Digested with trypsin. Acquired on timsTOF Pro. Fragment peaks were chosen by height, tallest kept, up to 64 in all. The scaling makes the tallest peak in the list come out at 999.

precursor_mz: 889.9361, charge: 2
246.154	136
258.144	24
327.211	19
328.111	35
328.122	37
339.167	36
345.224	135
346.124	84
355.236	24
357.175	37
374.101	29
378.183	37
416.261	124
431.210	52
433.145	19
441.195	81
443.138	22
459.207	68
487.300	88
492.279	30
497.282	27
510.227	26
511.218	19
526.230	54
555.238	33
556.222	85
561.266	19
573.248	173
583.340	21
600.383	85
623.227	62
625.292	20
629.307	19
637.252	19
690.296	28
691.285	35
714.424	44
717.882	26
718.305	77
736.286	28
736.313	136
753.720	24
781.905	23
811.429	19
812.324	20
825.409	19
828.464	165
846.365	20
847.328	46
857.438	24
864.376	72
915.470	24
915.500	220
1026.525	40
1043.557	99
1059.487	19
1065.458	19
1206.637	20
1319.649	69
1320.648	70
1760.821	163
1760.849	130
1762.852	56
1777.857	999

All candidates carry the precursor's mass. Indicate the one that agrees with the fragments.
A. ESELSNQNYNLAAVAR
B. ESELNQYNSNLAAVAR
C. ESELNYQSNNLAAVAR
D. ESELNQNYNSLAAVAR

(C)
Totals of matched b and y ions: 12 for A, 16 for B, 19 for C and 12 for D.

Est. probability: 99%
Identified fragments: y2 (246.154), y3 (345.224), y4 (416.261), y5 (487.300), y6 (600.383), y7 (714.424), y8 (828.464), y9 (915.500), y10 (1043.557), y11 (1206.637), y12 (1320.648), y14++ (781.905), y15++ (825.409), b3 (346.124), b4 (459.207), b5 (573.248), b6 (736.313), b7 (864.376), b9 (1065.458), y3-H2O (327.211), y8-NH3 (811.429), y10-NH3 (1026.525), b3-H2O (328.111), b4-H2O (441.195), b5-H2O (555.238), b5-NH3 (556.222), b6-H2O (718.305), b7-H2O (846.365), a4 (431.210), internal ELN-H2O (339.167), internal LAAV (355.236), internal ELN (357.175)